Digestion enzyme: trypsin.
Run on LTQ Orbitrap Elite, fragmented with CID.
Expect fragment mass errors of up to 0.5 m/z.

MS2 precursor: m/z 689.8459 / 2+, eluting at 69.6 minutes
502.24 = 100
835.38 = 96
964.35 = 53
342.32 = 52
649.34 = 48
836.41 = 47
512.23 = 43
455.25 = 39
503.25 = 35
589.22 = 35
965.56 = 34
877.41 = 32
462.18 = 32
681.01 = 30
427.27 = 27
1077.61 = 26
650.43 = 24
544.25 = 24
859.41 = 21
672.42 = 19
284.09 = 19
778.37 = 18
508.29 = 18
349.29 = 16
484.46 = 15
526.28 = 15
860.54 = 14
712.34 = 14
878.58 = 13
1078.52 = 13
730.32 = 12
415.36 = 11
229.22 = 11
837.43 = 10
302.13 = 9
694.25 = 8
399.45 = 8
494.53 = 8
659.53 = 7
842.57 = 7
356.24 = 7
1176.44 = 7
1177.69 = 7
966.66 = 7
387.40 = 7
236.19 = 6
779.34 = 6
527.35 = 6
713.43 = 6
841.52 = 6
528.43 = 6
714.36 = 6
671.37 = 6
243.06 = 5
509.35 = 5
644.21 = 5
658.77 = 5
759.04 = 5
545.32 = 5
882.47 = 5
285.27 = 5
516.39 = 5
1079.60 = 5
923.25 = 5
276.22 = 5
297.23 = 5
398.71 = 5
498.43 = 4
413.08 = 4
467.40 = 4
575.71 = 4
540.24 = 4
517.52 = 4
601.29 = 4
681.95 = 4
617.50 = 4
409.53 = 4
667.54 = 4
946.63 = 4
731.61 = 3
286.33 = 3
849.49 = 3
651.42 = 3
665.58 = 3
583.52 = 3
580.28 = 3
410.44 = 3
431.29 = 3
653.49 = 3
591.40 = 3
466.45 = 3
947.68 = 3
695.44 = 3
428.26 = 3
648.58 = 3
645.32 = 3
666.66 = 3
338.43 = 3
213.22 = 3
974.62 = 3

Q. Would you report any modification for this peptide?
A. The answer is no.

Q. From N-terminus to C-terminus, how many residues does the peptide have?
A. Peptide length = 12 residues.

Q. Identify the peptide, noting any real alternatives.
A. TTVLEGEFPETR [0.99]

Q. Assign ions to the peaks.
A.
276.22,y2
284.09,b3-H2O
302.13,b3
415.36,b4
502.24,y4
503.25,y4+i
516.39,a5
526.28,b5-H2O
527.35,b5-H2O+i
544.25,b5
545.32,b5+i
589.22,y10^2
601.29,b6
649.34,y5
650.43,y5+i
681.01,parent-H2O^2
712.34,b7-H2O
713.43,b7-H2O+i
730.32,b7
778.37,y6
779.34,y6+i
835.38,y7
836.41,y7+i
859.41,b8-H2O
860.54,b8-H2O+i
877.41,b8
878.58,b8+i
964.35,y8
1077.61,y9
1078.52,y9+i

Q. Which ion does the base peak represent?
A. The m/z 502.24 peak is y4, meaning the last 4 residues (PETR), charge 1+.

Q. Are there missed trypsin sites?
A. Missed sites: 0.

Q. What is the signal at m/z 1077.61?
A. mz=1077.61; ion=y9; description=the last 9 residues (LEGEFPETR), charge 1+

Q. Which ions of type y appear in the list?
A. y2, y4, y5, y6, y7, y8, y9 and y10.